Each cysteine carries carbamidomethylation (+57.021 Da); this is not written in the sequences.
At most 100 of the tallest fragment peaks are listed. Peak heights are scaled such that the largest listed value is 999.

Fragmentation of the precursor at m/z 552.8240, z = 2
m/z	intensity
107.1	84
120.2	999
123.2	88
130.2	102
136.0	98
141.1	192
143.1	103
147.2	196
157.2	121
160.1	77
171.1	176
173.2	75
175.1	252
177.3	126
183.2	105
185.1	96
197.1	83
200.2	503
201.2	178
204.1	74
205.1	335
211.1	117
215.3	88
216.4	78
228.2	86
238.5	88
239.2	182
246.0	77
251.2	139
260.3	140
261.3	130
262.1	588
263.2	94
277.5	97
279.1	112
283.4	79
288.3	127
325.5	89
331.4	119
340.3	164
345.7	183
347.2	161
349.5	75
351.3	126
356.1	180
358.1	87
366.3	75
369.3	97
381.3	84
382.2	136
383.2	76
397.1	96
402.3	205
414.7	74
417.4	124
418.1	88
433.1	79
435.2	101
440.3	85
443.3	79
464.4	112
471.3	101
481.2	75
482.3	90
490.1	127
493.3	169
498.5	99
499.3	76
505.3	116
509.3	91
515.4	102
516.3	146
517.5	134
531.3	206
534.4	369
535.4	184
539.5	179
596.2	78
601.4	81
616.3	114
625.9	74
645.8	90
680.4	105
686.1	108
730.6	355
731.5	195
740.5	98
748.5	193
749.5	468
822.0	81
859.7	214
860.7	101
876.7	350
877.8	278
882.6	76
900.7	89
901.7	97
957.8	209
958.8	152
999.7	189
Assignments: {"147.2": "y1", "260.3": "y2", "402.3": "y4", "515.4": "y5", "730.6": "y7", "900.7": "y9", "205.1": "b2", "262.1": "b3", "130.2": "y1-NH3", "882.6": "y9-H2O", "347.2": "a4", "731.5": "y7 isotope"}
Leading candidate: FGGLSQLAALK
Match confidence: 0.99
Lower-ranked matches: -
Modified residues: none | Elemental formula: C51H85N13O14 | Error: -0.4 ppm | Share of listed intensity explained: 17% | Cleavages seen: 7 of 10 | Neutral mass: 1103.633 Da | Stretches of unproven order: F1-G2, S5-Q6

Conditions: Digested with trypsin. The peptide ions were fragmented by HCD. Fragment tolerance: 0.5 m/z.